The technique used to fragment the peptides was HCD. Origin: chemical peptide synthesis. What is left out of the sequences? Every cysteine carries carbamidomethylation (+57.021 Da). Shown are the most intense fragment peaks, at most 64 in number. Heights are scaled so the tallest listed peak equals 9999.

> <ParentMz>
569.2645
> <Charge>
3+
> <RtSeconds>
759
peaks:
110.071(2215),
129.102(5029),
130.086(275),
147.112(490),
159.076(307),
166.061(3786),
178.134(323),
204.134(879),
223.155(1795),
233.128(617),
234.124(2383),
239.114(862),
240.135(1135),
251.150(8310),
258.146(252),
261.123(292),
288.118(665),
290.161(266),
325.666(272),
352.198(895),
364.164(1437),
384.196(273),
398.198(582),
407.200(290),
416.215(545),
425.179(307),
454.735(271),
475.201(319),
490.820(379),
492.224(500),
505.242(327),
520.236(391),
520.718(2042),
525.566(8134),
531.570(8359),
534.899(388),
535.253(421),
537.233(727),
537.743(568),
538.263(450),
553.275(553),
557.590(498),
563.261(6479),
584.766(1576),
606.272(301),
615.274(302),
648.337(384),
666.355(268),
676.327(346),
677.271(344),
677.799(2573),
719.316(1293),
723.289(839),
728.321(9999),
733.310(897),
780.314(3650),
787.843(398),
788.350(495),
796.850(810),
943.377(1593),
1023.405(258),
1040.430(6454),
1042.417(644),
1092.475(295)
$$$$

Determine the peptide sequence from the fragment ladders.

The 3+ precursor at m/z 569.2645 corresponds to a neutral mass of 1704.772 Da.

With water plus a proton (19.018) as the starting point, the y ladder from the C-terminus reads:
y1 147.112: +128.094 = K
y2 204.134: +57.022 = G
y3 364.164: +160.030 = C(+57.02)
y4 492.224: +128.060 = Q
y5 563.261: +71.037 = A
y6 723.289: +160.028 = C(+57.02)
y7 780.314: +57.025 = G
y8 943.377: +163.063 = Y
y9 1040.430: +97.053 = P
Whole peptide (MH+) minus the last y ion: 665.35 = a stretch of undetermined residues

b ions: N-terminus first, starting mass one proton (1.007):
b2 251.150: +250.143 = a gap, perhaps H + L/I
b3 352.198: +101.048 = T
b? 538.263: +186.065 = a gap, perhaps W, or A + D, or E + G
b? 666.355: +128.092 = K

From these steps alone: [250.143 Da]T[186.065 Da]KPYGCAQCGK.

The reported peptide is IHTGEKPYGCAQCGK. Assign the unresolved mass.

- IH: calculated 250.143, observed 250.143
- GE: calculated 186.064, observed 186.065
Calculated mass 1704.771 Da; observed 1704.772 Da.

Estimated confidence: 0.99
Fragment ions:
m/z 110.07: imm(H)
m/z 129.10: y1-H2O
m/z 130.09: y1-NH3
m/z 147.11: y1
m/z 159.08: internal-TG
m/z 204.13: y2
m/z 223.16: a2
m/z 233.13: internal-PY-CO
m/z 239.11: internal-HT
m/z 240.14: internal-EK-H2O
m/z 251.15: b2
m/z 258.15: internal-EK
m/z 261.12: internal-PY
m/z 288.12: internal-TGE
m/z 352.20: b3
m/z 364.16: y3
m/z 416.22: internal-TGEK
m/z 425.18: internal-HTGE
m/z 454.74: b8-H2O^2
m/z 475.20: y4-NH3
m/z 492.22: y4
m/z 520.72: y9^2
m/z 531.57: y14^3
m/z 538.26: b5
m/z 563.26: y5
m/z 584.77: y10^2
m/z 666.36: b6
m/z 677.27: internal-PYGCAQ
m/z 677.80: y12^2
m/z 719.32: y13-H2O^2
m/z 723.29: y6
m/z 728.32: y13^2
m/z 780.31: y7
m/z 787.84: y14-H2O^2
m/z 788.35: y14-H2O^2 isotope
m/z 796.85: y14^2
m/z 943.38: y8
m/z 1023.41: y9-NH3
m/z 1040.43: y9